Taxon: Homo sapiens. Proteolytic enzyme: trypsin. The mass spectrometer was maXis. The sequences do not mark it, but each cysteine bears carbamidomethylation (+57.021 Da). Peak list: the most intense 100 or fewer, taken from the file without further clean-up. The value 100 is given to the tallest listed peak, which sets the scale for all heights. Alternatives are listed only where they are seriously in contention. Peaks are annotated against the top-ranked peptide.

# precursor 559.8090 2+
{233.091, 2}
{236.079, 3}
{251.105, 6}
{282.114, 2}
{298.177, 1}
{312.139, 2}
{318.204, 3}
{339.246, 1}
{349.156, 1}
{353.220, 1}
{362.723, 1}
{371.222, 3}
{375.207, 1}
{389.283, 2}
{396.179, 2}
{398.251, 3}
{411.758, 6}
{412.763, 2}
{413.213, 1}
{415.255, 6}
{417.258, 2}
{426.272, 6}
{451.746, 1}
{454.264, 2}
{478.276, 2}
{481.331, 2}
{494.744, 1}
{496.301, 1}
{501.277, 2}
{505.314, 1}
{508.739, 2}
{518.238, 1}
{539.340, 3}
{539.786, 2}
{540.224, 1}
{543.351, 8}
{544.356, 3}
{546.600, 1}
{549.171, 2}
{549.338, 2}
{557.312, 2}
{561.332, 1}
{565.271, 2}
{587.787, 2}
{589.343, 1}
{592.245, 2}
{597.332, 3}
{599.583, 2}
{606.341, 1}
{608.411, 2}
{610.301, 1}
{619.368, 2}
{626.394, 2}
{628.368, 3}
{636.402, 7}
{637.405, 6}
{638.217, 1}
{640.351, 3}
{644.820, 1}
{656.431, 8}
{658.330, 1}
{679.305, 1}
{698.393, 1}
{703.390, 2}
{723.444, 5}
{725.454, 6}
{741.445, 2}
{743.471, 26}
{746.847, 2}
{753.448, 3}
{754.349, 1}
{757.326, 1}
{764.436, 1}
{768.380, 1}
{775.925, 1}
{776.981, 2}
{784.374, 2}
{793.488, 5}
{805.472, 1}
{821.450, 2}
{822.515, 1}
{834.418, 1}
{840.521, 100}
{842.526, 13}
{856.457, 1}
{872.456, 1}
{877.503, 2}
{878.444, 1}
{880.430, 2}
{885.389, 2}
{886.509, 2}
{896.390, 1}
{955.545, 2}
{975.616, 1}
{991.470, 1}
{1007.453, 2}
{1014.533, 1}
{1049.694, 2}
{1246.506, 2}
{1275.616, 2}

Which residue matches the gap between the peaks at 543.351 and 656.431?
The spacing of 113.080 matches leucine or isoleucine (L/I), whose residue mass is 113.084.

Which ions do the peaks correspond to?
- a2, 251.105
- int. PSL, 298.177
- y3, 318.204
- y8-18(2+), 411.758
- y4, 415.255
- int. PSLK, 426.272
- y9(2+), 478.276
- b9(2+), 501.277
- y5, 543.351
- y5 M+1, 544.356
- y6, 656.431
- y7-18, 725.454
- y7, 743.471
- b7-17, 784.374
- y8-18, 822.515
- y8, 840.521
- y9, 955.545

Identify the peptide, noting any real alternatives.
YDPSLKPLSV (confidence 99%)

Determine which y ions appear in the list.
y3, y4, y5, y6, y7, y8 and y9.

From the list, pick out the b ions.
b9.

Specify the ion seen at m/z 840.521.
The peak at m/z 840.521 is y8: the last 8 residues (PSLKPLSV), charge 1+.

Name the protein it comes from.
Carbonic anhydrase 2 (CA2, P00918), residues 40 to 49.